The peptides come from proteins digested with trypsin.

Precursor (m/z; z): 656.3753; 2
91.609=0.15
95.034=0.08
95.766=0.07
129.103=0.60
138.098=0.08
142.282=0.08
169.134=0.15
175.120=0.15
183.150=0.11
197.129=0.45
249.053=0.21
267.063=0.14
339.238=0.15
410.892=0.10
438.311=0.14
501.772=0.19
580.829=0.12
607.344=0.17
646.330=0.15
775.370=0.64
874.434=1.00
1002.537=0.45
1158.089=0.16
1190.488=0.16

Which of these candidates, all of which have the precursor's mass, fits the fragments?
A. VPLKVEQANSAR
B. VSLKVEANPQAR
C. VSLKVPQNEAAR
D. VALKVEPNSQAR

Which one? A, VPLKVEQANSAR.

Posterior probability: 99%
Fragment matches:
  169.134 a2
  175.120 y1
  197.129 b2
  339.238 internal-PLK
  438.311 b4
  501.772 y9++
  646.330 y6
  775.370 y7
  874.434 y8
  1002.537 y9